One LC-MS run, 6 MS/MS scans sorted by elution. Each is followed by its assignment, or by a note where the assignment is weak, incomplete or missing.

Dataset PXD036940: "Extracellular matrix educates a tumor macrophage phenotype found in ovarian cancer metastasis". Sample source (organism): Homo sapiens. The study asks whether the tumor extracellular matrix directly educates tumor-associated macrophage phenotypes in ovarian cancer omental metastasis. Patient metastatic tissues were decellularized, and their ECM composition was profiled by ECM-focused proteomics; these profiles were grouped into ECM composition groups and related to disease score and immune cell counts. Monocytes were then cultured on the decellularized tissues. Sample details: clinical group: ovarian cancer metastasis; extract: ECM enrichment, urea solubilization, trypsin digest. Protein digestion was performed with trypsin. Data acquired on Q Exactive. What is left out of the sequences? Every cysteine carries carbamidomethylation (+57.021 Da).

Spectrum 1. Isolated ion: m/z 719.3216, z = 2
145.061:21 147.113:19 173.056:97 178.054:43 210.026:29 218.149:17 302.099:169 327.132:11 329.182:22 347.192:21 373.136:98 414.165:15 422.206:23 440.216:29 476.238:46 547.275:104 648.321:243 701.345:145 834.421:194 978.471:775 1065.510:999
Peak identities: {"147.113": "y1", "218.149": "y2", "347.192": "y3", "476.238": "y4", "547.275": "y5", "648.321": "y6", "834.421": "y8", "978.471": "y10", "1065.510": "y11", "173.056": "b1", "302.099": "b2", "373.136": "b3", "329.182": "y3-H2O", "145.061": "a1"}
Candidates, best first:
1) [Carbamyl]-EEASGSSVTAEEAK, 90%

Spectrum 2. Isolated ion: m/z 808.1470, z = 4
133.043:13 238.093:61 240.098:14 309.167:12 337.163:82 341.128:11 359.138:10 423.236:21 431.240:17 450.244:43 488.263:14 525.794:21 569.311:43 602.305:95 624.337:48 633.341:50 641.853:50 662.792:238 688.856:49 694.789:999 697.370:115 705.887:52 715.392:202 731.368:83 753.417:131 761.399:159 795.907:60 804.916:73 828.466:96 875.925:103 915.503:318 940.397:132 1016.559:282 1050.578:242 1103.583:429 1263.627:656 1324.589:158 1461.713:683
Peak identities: {"431.240": "y3", "488.263": "y4", "602.305": "y5", "715.392": "y6", "828.466": "y7", "915.503": "y8", "1016.559": "y9", "1103.583": "y10", "1263.627": "y11", "1461.713": "y13", "731.368": "y13++", "238.093": "b2", "337.163": "b3", "450.244": "b4", "753.417": "b6", "1050.578": "b9", "525.794": "b9++", "569.311": "b10++", "633.341": "b11++", "697.370": "b12++", "761.399": "b13++", "804.916": "b14++", "624.337": "b11-H2O++", "688.856": "b12-NH3++", "795.907": "b14-H2O++", "875.925": "b15-H2O++", "309.167": "a3", "341.128": "internal-CPT-H2O", "359.138": "internal-CPT", "133.043": "C(cam) immonium"}
Candidates, best first:
1) [Carbamyl]-GHVLFRPTVSQQQSCPTCSTSLLNGHFK, 90%

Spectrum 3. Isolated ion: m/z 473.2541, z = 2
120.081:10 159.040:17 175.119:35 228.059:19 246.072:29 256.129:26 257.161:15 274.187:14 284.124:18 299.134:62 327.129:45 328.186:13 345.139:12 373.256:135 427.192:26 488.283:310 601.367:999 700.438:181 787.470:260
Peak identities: none made
Candidates, best first: unknown

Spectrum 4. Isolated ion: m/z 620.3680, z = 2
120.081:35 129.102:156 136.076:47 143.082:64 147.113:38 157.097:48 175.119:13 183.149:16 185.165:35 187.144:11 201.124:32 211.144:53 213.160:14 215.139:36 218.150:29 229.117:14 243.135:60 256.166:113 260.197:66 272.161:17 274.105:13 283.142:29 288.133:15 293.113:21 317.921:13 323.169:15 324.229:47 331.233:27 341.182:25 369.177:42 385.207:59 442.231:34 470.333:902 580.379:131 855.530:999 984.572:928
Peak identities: {"147.113": "y1", "260.197": "y2", "470.333": "y4", "855.530": "y8", "984.572": "y9", "143.082": "b1", "256.166": "b2", "385.207": "b3", "442.231": "b4", "129.102": "y1-H2O", "183.149": "internal-PI-CO", "201.124": "internal-SL", "211.144": "internal-PI", "215.139": "internal-IE-CO", "243.135": "internal-IE", "274.105": "internal-EGS", "324.229": "internal-PII"}
Candidates, best first:
1) [Carbamyl]-VIEGSLQPIIK, 90%

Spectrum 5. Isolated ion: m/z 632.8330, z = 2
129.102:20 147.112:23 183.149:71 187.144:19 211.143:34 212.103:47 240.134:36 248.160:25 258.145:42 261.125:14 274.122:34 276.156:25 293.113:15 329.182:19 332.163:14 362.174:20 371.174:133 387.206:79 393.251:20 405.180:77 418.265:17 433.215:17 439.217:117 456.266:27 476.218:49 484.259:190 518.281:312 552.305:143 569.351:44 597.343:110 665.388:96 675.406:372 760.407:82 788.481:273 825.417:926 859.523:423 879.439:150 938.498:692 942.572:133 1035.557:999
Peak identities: {"147.112": "y1", "276.156": "y2", "439.217": "y3", "552.305": "y4", "665.388": "y5", "825.417": "y6", "938.498": "y7", "1035.557": "y8", "518.281": "y8++", "129.102": "y1-H2O", "258.145": "y2-H2O", "212.103": "b2-H2O", "183.149": "internal-PL-CO", "211.143": "internal-PL", "274.122": "internal-LC", "293.113": "internal-YE", "371.174": "internal-PLC", "387.206": "internal-LCI", "484.259": "internal-PLCI", "597.343": "internal-PLCIL", "760.407": "internal-PLCILY"}
Candidates, best first:
1) [Carbamyl]-SVPLCILYEK, 90%

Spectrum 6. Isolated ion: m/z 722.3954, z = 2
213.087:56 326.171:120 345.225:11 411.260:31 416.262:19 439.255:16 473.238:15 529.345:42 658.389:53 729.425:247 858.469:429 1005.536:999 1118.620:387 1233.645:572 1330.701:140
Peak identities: {"345.225": "y3", "416.262": "y4", "529.345": "y5", "658.389": "y6", "729.425": "y7", "858.469": "y8", "1005.536": "y9", "1118.620": "y10", "1233.645": "y11", "1330.701": "y12", "326.171": "b3", "439.255": "b4", "411.260": "a4", "213.087": "internal-PD", "473.238": "internal-PDIF"}
Candidates, best first:
1) LPDIFEAQ[Deamidated]IAGLR, 99%